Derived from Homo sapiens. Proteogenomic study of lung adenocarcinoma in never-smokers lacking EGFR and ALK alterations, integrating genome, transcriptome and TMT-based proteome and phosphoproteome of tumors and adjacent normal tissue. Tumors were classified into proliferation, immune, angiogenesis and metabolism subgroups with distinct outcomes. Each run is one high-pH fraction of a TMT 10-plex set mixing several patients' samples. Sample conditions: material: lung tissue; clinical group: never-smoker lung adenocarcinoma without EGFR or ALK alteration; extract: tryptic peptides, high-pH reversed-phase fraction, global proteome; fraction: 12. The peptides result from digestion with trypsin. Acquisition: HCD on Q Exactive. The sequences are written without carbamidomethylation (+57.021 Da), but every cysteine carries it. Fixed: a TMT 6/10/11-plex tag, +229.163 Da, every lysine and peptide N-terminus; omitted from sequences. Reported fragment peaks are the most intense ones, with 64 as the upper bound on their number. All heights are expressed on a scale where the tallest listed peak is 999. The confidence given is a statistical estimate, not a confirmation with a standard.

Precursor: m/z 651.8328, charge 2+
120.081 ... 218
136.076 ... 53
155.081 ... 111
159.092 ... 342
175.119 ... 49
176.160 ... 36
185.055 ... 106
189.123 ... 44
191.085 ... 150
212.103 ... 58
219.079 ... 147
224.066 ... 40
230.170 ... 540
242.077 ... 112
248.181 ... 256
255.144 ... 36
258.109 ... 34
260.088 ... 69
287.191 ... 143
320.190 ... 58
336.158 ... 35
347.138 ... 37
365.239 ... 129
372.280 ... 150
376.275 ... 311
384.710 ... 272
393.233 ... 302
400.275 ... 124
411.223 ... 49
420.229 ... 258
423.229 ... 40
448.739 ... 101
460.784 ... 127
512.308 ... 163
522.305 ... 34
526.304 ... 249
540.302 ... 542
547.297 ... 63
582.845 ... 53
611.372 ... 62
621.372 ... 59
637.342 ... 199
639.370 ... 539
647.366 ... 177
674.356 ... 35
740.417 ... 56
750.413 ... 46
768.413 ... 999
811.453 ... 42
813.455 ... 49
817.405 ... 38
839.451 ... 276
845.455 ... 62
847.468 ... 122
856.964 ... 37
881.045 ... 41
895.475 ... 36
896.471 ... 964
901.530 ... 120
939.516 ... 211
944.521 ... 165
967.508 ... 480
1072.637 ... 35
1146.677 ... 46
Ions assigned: 120.081 (imm(F)), 136.076 (imm(Y)), 189.123 (y2), 191.085 (internal-AM(ox)-CO), 219.079 (internal-AM(ox)), 230.170 (whole tag), 258.109 (internal-EAG), 336.158 (y3), 347.138 (internal-AGAM(ox)), 365.239 (a1), 393.233 (b1), 512.308 (a2), 540.302 (b2), 611.372 (a3), 639.370 (b3), 740.417 (a4), 768.413 (b4), 811.453 (a5), 839.451 (b5), 896.471 (b6), 939.516 (a7), 967.508 (b7)
Match: YFVEAGAM(ox)AV
Reliability: 0.99
Error: -1.4 ppm; Matched intensity: 57%; Cleavages seen: 8 of 9; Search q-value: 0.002; Observed mass: 1301.651 Da; Termini: one end was not made by the enzyme; Order taken from the database: A9-V10